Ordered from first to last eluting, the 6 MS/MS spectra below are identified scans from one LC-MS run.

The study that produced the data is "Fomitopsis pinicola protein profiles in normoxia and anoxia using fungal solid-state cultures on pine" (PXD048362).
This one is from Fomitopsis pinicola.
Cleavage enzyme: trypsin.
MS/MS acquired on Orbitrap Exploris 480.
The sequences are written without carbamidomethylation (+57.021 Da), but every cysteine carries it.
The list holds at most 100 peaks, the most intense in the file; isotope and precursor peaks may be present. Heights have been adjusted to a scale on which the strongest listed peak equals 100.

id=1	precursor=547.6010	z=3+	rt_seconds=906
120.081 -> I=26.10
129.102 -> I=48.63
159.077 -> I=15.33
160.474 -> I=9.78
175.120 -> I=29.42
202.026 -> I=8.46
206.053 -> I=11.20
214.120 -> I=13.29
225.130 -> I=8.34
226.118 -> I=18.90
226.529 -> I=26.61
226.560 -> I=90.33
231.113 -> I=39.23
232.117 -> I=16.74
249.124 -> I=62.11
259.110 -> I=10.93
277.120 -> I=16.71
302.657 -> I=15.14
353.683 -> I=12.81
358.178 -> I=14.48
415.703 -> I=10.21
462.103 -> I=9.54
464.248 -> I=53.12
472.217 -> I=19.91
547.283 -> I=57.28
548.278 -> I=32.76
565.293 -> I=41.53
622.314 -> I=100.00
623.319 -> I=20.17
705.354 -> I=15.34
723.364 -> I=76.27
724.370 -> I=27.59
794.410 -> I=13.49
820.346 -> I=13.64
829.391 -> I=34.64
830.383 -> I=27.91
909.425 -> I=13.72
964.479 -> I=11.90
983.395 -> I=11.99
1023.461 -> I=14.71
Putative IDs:
* EFVNKNDATGTSTTR [near certain, 99%]
Annotation: 622.314 [y6], 723.364 [y7], 249.124 [a2], 464.248 [y4], 565.293 [y5], 829.391 [b7-18], 175.120 [y1], 830.383 [b7-17], 724.370 [y7 iso1], 120.081 [imm F], 623.319 [y6 iso1], 472.217 [b4-18], 277.120 [b2], 705.354 [y7-18], 159.077 [internal TG], 302.657 [y6-18^2], 1023.461 [y10], 358.178 [b3-18], 909.425 [y9], 794.410 [y8], 214.120 [internal VN], 259.110 [b2-18]

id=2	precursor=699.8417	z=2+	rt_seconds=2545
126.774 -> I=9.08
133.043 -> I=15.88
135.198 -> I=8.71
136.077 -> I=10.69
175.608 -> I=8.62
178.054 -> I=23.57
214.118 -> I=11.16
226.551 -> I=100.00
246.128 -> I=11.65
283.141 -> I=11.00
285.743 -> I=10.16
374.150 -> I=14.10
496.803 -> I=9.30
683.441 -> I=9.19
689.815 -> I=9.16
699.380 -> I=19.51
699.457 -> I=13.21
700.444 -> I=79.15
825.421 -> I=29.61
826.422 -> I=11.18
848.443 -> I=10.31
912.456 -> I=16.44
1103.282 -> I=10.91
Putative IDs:
* VNCLSPGYM(+15.99)LTK [very likely, 90%]
Annotation: 825.421 [y7], 912.456 [y8], 133.043 [imm C(cam)], 374.150 [b3], 826.422 [y7 iso1], 214.118 [b2], 136.077 [imm Y]

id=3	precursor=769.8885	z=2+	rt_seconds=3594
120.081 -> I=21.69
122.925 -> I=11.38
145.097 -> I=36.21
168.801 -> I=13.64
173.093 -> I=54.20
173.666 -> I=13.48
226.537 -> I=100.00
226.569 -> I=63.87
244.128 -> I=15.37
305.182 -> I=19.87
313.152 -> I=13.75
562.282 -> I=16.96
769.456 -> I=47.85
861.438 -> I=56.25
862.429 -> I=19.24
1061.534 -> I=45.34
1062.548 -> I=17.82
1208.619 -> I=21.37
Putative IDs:
* TAASFSLGLEGAETGK [very likely, 90%]
Annotation: 861.438 [y9], 173.093 [b2], 1061.534 [y11], 145.097 [a2], 120.081 [imm F], 1208.619 [y12], 305.182 [y3], 562.282 [y6], 244.128 [b3], 313.152 [b4-18]

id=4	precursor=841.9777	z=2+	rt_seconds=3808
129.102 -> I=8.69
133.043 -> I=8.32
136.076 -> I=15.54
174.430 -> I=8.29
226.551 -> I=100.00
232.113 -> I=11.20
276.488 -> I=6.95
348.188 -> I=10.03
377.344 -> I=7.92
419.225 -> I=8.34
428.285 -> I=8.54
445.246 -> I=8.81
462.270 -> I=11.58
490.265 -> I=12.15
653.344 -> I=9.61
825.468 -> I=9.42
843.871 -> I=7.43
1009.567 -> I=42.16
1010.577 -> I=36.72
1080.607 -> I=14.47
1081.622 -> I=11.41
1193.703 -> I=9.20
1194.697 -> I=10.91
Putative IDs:
* ALYAALAPSPQTAAPLK [very likely, 90%]
Annotation: 1009.567 [y10], 1010.577 [y10 iso1], 136.076 [imm Y], 1080.607 [y11], 490.265 [b5], 462.270 [a5], 1194.697 [y12 iso1], 348.188 [b3], 825.468 [y8], 1193.703 [y12], 129.102 [y1-18], 428.285 [y4], 419.225 [b4]

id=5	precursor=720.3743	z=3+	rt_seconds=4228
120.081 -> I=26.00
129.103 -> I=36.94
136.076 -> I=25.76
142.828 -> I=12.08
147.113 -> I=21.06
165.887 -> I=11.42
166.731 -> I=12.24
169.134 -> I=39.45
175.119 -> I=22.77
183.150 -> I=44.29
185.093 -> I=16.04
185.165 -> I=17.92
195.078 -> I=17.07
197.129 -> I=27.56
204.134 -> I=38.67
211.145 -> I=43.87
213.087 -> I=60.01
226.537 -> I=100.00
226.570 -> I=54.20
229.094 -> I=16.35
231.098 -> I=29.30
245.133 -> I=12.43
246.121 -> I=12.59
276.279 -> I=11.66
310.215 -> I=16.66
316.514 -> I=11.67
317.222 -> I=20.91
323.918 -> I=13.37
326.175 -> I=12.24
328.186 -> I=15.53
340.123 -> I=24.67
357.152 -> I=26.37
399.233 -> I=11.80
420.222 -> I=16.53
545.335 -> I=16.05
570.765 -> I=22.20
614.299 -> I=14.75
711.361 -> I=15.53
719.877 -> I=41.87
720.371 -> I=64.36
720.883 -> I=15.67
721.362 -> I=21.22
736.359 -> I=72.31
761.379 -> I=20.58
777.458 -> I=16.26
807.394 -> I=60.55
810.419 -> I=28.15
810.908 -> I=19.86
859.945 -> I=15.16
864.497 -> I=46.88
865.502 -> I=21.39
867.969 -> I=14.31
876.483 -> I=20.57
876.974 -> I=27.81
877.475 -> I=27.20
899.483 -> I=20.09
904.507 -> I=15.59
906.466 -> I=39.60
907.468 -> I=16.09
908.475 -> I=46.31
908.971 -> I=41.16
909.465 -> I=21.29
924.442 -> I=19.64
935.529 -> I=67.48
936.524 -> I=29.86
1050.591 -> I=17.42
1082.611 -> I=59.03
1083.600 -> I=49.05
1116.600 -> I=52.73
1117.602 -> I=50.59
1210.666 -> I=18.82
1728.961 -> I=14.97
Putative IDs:
* ETLPVVM(+15.99)GHEFSGTIVELGK [very likely, 90%]
Annotation: 213.087 [b2-18], 908.475 [y17^2], 908.971 [y17^2 iso1], 204.134 [y2], 129.103 [y1-18], 231.098 [b2], 810.419 [y15^2], 120.081 [imm F], 909.465 [y17^2 iso2], 147.113 [y1], 317.222 [y3], 899.483 [y17-18^2], 1050.591 [y10], 545.335 [y5], 859.945 [y16^2], 326.175 [b3-18]

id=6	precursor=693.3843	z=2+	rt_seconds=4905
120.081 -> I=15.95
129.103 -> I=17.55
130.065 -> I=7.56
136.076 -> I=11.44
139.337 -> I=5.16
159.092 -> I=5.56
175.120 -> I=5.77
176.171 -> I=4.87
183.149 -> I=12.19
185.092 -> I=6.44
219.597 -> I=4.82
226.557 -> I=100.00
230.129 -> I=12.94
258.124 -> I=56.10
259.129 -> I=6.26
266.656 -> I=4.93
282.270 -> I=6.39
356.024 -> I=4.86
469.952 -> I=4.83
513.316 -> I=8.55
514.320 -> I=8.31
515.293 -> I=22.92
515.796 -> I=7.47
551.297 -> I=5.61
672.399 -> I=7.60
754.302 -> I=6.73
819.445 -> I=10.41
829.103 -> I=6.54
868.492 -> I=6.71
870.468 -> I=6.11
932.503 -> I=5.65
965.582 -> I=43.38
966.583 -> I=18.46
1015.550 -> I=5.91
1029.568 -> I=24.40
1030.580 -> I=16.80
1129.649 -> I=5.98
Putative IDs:
* WAVPLM(+15.99)SSLLPR [very likely, 90%]
Annotation: 258.124 [b2], 965.582 [y9-64], 1029.568 [y9], 515.293 [y9^2], 966.583 [y9-64 iso1], 1030.580 [y9 iso1], 230.129 [a2], 819.445 [y7], 672.399 [y6], 515.796 [y9^2 iso1], 259.129 [b2 iso1], 175.120 [y1], 159.092 [imm W]